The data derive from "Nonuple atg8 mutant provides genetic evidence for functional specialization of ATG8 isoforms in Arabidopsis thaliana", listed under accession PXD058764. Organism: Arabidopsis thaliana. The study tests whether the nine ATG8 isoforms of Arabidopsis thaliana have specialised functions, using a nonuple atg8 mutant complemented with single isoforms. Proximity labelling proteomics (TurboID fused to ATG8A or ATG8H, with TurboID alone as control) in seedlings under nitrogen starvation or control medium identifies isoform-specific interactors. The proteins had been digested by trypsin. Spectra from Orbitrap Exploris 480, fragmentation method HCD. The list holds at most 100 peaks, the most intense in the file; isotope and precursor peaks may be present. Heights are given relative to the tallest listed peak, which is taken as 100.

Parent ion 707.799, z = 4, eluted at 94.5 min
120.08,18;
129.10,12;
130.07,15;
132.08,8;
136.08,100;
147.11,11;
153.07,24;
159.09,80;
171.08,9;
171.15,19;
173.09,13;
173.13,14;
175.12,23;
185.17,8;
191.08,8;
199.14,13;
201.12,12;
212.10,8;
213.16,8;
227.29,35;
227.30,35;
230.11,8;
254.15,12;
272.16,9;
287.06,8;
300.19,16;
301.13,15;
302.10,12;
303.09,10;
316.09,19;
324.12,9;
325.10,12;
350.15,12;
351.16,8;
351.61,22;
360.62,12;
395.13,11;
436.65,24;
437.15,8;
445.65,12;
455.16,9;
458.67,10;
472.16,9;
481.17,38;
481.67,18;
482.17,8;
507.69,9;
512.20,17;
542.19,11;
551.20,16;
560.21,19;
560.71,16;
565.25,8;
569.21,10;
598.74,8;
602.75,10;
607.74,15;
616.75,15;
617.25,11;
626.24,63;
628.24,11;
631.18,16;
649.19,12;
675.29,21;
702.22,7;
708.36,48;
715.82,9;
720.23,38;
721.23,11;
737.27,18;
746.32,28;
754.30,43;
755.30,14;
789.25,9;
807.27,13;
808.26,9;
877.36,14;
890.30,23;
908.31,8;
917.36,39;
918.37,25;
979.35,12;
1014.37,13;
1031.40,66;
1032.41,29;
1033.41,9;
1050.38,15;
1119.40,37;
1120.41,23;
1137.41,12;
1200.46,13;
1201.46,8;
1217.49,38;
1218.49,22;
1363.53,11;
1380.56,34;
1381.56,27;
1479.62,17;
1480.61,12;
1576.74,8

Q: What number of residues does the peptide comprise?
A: The peptide is 25 residues long.

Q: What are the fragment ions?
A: 175.12 = y(1) +R; 324.12 = y(2) +C(mmts); 512.20 = y(4) +ST; 626.24 = y(5) +N; 754.30 = y(6) +Q; 917.36 = y(7) +Y; 1031.40 = y(8) +N; 1217.49 = y(9) +W; 1380.56 = y(10) +Y; 1479.62 = y(11) +V; 287.06 = b(2) +HC(mmts); 649.19 = b(6); 325.10 = b(6) 2+; 720.23 = b(7) +A; 360.62 = b(7) 2+; 807.27 = b(8) +S; 908.31 = b(9) +T; 979.35 = b(10) +A; 1050.38 = b(11) +A; 1137.41 = b(12) +S; 569.21 = b(12) 2+; 675.29 = b(14) 2+ +IV; 737.27 = y(6)-NH3; 1014.37 = y(8)-NH3; 507.69 = y(8)-NH3 2+; 1200.46 = y(9)-NH3; 1363.53 = y(10)-NH3; 631.18 = b(6)-H2O; 702.22 = b(7)-H2O; 351.61 = b(7)-H2O 2+; 789.25 = b(8)-H2O; 395.13 = b(8)-H2O 2+; 890.30 = b(9)-H2O; 445.65 = b(9)-H2O 2+; 481.17 = b(10)-H2O 2+; 1119.40 = b(12)-H2O; 560.21 = b(12)-H2O 2+; 616.75 = b(13)-H2O 2+; 715.82 = b(15)-H2O 2+; 316.09 = a(3); 171.15 = internal-VV-CO; 173.09 = internal-TA; 173.13 = internal-SI-CO; 185.17 = internal-IV-CO; 199.14 = internal-VV; 201.12 = internal-SI; 212.10 = internal-GTA-H2O; 213.16 = internal-IV; 230.11 = internal-GTA; 254.15 = internal-ASI-H2O; 272.16 = internal-ASI; 300.19 = internal-SIV; 301.13 = internal-WN; 350.15 = internal-YW; 136.08 = imm(Y); 159.09 = imm(W); 481.67 = b(10)-H2O 2+ M+1; 482.17 = b(10)-H2O 2+ M+2; 560.71 = b(12)-H2O 2+ M+1; 617.25 = b(13)-H2O 2+ M+1; 721.23 = b(7) M+1; 755.30 = y(6) M+1; 918.37 = y(7) M+1; 1032.41 = y(8) M+1; 1033.41 = y(8) M+2; 1120.41 = b(12)-H2O M+1; 1201.46 = y(9)-NH3 M+1; 1218.49 = y(9) M+1; 1381.56 = y(10) M+1; 1480.61 = y(11) M+1

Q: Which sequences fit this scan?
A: {"HC(mmts)GM(ox)GTASTAASIVVYWNYQNSTC(mmts)R": 0.98}

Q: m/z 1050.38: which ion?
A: At m/z 1050.38: b(11), corresponding to the first 11 residues (HCGMGTASTAA), charge 1+.